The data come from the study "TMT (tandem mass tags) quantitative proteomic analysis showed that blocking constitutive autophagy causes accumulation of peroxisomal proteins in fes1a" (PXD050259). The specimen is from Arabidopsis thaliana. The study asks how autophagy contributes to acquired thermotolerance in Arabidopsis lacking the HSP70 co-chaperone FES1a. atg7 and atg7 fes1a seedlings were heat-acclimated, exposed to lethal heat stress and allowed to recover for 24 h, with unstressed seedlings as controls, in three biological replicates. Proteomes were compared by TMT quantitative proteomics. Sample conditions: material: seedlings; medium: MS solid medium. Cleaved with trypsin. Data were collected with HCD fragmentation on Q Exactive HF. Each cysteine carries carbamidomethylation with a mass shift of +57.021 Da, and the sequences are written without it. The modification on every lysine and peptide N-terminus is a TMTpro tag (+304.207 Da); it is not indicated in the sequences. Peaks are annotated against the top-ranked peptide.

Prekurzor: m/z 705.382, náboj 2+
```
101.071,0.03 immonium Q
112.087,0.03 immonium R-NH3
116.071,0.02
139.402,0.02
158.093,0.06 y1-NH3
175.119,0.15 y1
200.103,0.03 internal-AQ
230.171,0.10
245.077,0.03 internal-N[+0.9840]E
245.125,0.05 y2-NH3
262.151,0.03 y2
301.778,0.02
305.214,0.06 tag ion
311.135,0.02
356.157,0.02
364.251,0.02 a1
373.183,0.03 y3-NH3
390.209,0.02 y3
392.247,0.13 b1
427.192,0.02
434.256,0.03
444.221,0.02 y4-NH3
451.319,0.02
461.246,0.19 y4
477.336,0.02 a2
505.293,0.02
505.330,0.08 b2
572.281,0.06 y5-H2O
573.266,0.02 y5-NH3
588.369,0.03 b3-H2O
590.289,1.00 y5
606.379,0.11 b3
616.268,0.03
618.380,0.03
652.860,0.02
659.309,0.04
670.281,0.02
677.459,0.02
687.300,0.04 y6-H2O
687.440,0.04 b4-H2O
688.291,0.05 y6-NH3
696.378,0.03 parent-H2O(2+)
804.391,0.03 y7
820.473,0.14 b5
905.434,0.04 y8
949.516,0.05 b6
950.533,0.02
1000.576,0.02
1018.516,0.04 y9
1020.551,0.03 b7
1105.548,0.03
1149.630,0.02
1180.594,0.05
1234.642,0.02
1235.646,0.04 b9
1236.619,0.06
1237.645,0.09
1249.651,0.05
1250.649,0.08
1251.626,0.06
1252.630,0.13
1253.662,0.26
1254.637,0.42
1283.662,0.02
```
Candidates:
* SITVN[+0.9840]EAQSR: confident, 99%
Mods: deamidation on N5 | Formula: C52[13C]7H101N15[15N]2O22 | Monoisotopic mass: 1408.7483 Da | Measured neutral mass: 1408.749 Da | Residues the ladder does not order: V4-N5